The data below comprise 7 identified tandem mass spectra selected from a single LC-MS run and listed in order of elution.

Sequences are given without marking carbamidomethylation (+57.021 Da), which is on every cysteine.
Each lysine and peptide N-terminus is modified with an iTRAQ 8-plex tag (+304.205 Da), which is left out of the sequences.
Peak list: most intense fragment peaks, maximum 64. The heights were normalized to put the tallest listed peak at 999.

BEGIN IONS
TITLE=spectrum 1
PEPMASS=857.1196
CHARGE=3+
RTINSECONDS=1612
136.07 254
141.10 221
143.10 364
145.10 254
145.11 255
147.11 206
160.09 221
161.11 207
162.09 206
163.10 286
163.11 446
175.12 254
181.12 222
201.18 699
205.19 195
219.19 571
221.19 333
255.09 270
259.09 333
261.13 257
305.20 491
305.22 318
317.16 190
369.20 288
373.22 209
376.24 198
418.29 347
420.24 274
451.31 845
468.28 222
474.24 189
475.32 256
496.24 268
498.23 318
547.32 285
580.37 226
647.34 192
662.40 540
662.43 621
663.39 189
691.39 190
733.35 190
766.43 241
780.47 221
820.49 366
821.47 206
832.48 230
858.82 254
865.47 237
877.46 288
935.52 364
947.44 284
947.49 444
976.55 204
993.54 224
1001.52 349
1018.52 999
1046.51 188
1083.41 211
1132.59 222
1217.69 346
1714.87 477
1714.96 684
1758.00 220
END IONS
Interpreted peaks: 451.31: y1 +K, 662.40: y3 +PN, 820.49: y5 +GT, 935.52: y6 +D, 547.32: b2 +NQ, 947.49: b6, 1018.52: b7 +A, 373.22: y4-H2O++
Ranking:
#1 NQADVDAIM(ox)LEIDGTPNK selected as M+1 (prob. 85%)
#2 anything else (prob. 15%)
Modified residues: oxidation on M9
Calculated mass: 2567.3362 Da

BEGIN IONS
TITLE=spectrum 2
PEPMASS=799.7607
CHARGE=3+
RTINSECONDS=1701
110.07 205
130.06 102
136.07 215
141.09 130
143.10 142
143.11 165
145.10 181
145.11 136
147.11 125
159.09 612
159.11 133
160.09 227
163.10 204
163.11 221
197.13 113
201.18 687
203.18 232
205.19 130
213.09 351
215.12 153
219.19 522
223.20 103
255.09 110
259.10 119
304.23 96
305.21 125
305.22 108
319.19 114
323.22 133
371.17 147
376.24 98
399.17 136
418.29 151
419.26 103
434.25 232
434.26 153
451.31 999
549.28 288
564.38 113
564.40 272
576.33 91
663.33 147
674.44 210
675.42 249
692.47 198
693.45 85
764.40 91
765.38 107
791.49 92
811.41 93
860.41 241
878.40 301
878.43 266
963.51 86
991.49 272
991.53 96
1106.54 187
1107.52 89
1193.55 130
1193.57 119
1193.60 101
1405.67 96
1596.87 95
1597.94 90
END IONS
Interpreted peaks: 451.31: y1 +K, 564.40: y2 +I, 692.47: y3 +Q, 434.25: b1 +E, 549.28: b2 +D, 663.33: b3 +N, 878.43: b5 +TN, 991.49: b6 +I, 1106.54: b7 +D, 1193.55: b8 +S, 674.44: y3-H2O, 675.42: y3-NH3, 860.41: b5-H2O, 399.17: int(PDW), 159.09: imm(W), 305.21: cleaved tag
Ranking:
#1 EDNTNIDSPDWIQIK selected as M+1 (prob. 99%)
Modified residues: only the fixed ones
Calculated mass: 2395.2481 Da
Species: Arachis hypogaea

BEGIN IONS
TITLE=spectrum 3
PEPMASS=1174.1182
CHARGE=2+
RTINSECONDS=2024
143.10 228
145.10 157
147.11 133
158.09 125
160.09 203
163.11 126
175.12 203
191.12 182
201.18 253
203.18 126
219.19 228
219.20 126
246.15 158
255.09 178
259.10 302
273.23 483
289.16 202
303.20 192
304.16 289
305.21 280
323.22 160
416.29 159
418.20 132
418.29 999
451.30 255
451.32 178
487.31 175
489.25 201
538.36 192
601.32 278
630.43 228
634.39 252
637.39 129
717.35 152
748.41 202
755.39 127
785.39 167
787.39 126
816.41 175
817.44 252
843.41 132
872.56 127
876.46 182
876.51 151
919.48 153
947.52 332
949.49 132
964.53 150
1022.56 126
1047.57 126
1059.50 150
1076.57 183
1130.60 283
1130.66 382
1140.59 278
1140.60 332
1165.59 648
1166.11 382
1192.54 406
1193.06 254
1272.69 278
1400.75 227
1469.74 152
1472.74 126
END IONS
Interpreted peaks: 175.12: y1 +R, 289.16: y2 +N, 418.20: y3 +E, 717.35: y6 +VEA, 816.41: y7 +V, 1059.50: y9 +NE, 418.29: b1 +L, 748.41: b4 +SEN, 876.46: b5 +Q, 947.52: b6 +A, 158.09: y1-NH3, 487.31: b2-H2O, 305.21: cleaved tag
Ranking:
#1 LSENQAQVLNEVVEAENR selected as M+1 (prob. 98%)
Modified residues: only the fixed ones
Calculated mass: 2345.2130 Da

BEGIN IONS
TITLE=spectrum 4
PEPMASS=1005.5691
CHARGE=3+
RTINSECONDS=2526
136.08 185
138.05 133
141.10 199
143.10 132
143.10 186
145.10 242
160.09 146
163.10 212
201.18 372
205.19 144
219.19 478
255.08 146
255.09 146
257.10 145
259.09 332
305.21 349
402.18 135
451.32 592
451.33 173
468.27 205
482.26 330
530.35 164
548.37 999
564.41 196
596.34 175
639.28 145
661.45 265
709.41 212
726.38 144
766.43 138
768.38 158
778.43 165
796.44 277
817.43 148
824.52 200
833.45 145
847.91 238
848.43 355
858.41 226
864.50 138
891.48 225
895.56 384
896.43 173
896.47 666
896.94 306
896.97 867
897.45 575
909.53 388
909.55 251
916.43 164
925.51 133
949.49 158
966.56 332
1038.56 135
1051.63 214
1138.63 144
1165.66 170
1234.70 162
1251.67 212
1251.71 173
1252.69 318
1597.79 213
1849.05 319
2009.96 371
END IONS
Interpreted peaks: 451.32: y1 +K, 548.37: y2 +P, 661.45: y3 +L, 824.52: y4 +Y, 895.56: y5 +A, 1051.63: y7 +GV, 1849.05: y16, 596.34: b2 +YQ, 709.41: b3 +L, 796.44: b4 +S, 909.53: b5 +L, 966.56: b6 +G, 1251.71: b9 +PTS, 778.43: b4-H2O, 482.26: int(PN(deam)GLV), 136.08: imm(Y), 305.21: cleaved tag
Ranking:
#1 YQLSLGPTSPN(deam)GLVAASGVAYLPK selected as M+2 (prob. 85%)
#2 anything else (prob. 15%)
Modified residues: deamidation on N11
Calculated mass: 3011.6793 Da

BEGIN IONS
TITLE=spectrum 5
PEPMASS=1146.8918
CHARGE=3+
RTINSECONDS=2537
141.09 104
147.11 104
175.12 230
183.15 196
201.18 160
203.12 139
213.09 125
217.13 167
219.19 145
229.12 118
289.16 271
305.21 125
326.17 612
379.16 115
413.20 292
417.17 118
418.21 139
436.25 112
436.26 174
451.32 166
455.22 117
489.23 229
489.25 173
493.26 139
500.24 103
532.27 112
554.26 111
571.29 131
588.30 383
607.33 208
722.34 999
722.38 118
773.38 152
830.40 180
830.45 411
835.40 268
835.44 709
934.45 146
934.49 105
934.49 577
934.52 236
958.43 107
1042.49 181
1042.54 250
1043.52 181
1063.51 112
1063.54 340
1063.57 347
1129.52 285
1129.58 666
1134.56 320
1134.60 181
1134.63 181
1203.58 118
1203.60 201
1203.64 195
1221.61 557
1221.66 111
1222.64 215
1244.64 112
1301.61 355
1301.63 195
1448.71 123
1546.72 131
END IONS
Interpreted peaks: 175.12: y1 +R, 289.16: y2 +N, 418.21: y3 +E, 489.23: y4 +A, 588.30: y5 +V, 830.45: y7 +LE, 1301.61: y12, 773.38: y14++ +PF, 436.25: b1 +M, 607.33: b3 +GN, 722.34: b4 +D, 835.44: b5 +L, 934.49: b6 +V, 1063.54: b7 +E, 1134.56: b8 +A, 1221.61: b9 +S, 571.29: y5-NH3, 1203.60: b9-H2O, 1301.63: b10-NH3, 213.09: int(PD), 326.17: int(PLD), 413.20: int(SPLD), 455.22: int(PDLE), 305.21: cleaved tag
Ranking:
#1 MGNDLVEASPLDSSATPFGDSPDLEVAENR selected as M+1 (prob. 99%)
Modified residues: only the fixed ones
Calculated mass: 3436.6247 Da
Species: Arachis hypogaea

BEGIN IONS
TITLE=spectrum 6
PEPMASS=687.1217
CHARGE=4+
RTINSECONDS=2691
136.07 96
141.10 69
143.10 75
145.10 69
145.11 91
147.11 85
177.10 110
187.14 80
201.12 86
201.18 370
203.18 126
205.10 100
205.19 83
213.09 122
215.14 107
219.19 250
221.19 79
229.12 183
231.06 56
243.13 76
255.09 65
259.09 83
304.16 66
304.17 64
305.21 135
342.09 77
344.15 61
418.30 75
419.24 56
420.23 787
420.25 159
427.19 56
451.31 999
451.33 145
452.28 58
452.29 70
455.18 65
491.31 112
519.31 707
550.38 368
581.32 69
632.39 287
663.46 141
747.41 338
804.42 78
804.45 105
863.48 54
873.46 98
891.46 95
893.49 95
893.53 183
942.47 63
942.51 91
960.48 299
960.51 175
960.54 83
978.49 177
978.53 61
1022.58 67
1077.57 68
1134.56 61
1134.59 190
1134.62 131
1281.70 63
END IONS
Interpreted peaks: 451.31: y1 +K, 550.38: y2 +V, 663.46: y3 +L, 893.53: y5 +N(deam)D, 1022.58: y6 +E, 420.23: b1 +D, 519.31: b2 +V, 632.39: b3 +L, 747.41: b4 +D, 804.45: b5 +G, 891.46: b6 +S, 978.49: b7 +S, 1077.57: b8 +V, 1134.59: b9 +G, 873.46: b6-H2O, 960.51: b7-H2O, 491.31: a2, 177.10: int(GF-CO), 187.14: int(TL-CO), 201.12: int(LD-CO), 205.10: int(GF), 215.14: int(TL), 229.12: int(LD), 231.06: int(N(deam)D), 243.13: int(LE), 344.15: int(N(deam)DL), 305.21: cleaved tag
Ranking:
#1 DVLDGSSVGFVETLEN(deam)DLVK (prob. 90%)
#2 DVLDGSSVGFVETLENDLVK selected as M+1 (prob. 5%)
A deamidated peptide is hard to tell from a heavier isotope of the unmodified one.
Modified residues: deamidation on N16
Calculated mass: 2744.4581 Da
Species: Arachis hypogaea

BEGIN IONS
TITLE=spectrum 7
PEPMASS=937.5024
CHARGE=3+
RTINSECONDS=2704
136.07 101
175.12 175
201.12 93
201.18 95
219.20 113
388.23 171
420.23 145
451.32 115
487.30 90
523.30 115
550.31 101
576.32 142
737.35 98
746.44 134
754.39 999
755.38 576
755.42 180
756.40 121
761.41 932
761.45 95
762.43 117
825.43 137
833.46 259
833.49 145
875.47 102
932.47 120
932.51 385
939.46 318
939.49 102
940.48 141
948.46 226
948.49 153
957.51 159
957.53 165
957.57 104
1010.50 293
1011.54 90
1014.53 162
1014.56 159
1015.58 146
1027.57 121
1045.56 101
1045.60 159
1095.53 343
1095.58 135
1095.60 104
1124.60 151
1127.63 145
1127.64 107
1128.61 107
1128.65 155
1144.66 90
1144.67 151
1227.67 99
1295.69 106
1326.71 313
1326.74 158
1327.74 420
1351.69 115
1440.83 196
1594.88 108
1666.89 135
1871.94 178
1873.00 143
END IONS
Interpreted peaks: 175.12: y1 +R, 388.23: y3 +NV, 487.30: y4 +V, 833.46: y8, 948.49: y9 +N(deam), 1095.53: y10 +F, 1351.69: y12 +QQ, 550.31: b3 +GTS, 746.44: b5 +PV, 875.47: b6 +E, 932.51: b7 +G, 1045.60: b8 +I, 1144.66: b9 +V, 825.43: y15-NH3++, 1027.57: b8-H2O, 1227.67: b10-H2O
Ranking:
#1 GTSPVEGIVTLTQQFN(deam)GSTTVNVR (prob. 95%)
Modified residues: deamidation on N16
Calculated mass: 2809.4765 Da
Species: Arachis hypogaea

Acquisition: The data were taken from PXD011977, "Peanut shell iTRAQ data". The material is from Arachis hypogaea. Experimental condition: run type: fraction series; material: shell; extract: high-pH reversed-phase peptide fraction; itraq channels: mixed treatment conditions. The peptides result from digestion with trypsin. Instrument | TripleTOF 5600.